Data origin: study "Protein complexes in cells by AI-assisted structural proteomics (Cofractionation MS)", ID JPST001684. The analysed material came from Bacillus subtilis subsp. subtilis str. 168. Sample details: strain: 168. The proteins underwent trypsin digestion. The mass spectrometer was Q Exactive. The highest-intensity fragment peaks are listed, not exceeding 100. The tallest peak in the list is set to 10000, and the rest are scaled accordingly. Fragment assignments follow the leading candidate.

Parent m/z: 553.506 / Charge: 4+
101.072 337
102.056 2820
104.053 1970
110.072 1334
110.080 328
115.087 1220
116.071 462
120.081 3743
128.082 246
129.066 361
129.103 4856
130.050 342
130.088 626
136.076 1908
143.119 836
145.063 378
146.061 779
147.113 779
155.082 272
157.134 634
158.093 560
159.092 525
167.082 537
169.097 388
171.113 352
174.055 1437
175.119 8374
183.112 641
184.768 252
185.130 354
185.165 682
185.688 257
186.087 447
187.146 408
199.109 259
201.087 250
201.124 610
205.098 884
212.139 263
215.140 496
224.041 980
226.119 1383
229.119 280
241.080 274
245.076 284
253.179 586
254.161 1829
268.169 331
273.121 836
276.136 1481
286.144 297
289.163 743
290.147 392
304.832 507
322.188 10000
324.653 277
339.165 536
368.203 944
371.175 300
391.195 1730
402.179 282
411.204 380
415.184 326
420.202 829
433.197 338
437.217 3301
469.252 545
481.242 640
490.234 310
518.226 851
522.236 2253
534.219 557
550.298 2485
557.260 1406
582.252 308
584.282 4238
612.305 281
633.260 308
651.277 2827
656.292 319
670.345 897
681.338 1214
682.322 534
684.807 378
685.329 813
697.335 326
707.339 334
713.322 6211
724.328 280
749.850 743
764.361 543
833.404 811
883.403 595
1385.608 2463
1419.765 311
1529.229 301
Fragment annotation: y1 175.119; y2 290.147; y3 391.195; y4 522.236; y5 651.277; y6 764.361; y12 1385.608; y13++ 749.850; b2 254.161; b3 368.203; b4 469.252; b5 584.282; b6 713.322; b10++ 582.252; b13++ 724.328; y1-NH3 158.093; y2-NH3 273.121; y5-H2O 633.260; y11-NH3++ 656.292; a6 685.329; int. DELG 415.184; imm Q 101.072; imm E 102.056; imm M 104.053
Possible identities:
#1 RPNTDELGLEQVGIEMTDR with a calcium ion in place of two protons (+37.947 Da); the site is not settled (confidence 90%)
Observed mass: 2209.995 Da